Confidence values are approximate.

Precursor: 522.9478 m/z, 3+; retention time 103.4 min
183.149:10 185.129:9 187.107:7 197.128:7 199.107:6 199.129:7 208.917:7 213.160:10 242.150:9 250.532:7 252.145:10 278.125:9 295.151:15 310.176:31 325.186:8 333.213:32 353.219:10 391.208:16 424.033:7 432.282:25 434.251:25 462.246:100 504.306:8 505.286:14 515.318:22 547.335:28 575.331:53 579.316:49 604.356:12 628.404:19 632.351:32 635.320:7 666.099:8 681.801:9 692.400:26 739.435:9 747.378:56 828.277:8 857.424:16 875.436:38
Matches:
* RYAALGDQIM[Oxidation]VSVK: secure, 99%
Calculated monoisotopic mass: 1565.8236 Da; Mass error: -1.3 ppm; Bond coverage: 9 of 13; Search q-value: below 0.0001; Species: Chlorobaculum tepidum; Observed mass: 1565.822 Da
Interpreted peaks: 185.129: int AL, 187.107: int VS, 242.150: int QI, 333.213: y3, 391.208: b3, 432.282: y4, 434.251: a4, 462.246: b4, 515.318: y5-CH4SO, 547.335: a5, 575.331: b5, 579.316: y5, 604.356: a6, 628.404: y6-CH4SO, 632.351: b6, 692.400: y6, 747.378: b7, 857.424: b8-H2O, 875.436: b8

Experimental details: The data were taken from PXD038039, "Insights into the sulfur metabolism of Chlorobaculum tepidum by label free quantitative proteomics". The biological source of the sample is Chlorobaculum tepidum TLS. Recorded for this sample: material: whole cell lysate; time: 20 hours post incubation. Enzyme used for proteolysis: trypsin. Ion dissociation was performed by HCD.